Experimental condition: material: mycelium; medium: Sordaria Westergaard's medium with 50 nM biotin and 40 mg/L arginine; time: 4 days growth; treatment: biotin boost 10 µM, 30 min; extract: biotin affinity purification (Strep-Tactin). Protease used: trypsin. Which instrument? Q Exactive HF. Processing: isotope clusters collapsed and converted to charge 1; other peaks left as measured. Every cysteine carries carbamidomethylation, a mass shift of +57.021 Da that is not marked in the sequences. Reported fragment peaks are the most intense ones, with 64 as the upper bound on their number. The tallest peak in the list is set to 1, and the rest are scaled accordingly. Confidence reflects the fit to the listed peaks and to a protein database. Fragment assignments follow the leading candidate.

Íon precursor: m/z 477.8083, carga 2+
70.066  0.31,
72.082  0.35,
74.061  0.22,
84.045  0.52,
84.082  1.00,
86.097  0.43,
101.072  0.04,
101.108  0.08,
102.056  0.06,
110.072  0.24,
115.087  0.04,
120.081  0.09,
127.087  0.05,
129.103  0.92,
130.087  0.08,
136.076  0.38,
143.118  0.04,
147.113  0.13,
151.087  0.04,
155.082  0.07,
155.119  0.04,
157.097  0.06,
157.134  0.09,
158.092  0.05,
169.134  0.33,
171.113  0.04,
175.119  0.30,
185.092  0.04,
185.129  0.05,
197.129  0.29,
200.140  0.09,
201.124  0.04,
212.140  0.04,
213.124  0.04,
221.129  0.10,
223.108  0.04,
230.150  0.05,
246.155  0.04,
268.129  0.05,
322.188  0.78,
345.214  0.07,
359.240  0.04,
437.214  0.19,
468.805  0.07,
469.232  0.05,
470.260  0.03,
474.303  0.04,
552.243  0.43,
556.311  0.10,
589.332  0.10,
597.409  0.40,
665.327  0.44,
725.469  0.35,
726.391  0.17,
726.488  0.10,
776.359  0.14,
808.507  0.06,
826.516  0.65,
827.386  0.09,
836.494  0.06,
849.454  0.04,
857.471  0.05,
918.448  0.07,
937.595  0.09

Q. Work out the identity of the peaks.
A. 175.119 = y1; 597.409 = y5; 725.469 = y7; 826.516 = y8; 230.150 = b2; 158.092 = y1-NH3; 808.507 = y8-H2O; 212.140 = b2-H2O; 213.124 = b2-NH3; 101.108 = a1; 468.805 = prec-H2O++; 70.066 = imm(P); 72.082 = imm(V); 74.061 = imm(T); 84.082 = imm(K-NH3); 86.097 = imm(L/I)

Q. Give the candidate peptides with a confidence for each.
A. KTGAPLIVR
Confidence: 0.99

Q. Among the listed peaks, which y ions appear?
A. y1, y5, y7 and y8.

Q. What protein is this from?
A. glycine--tRNA ligase (SMACR_08842, A0A8S8ZGD1), residues 469 to 477.

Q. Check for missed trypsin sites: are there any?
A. Yes: after K1 (1 in all).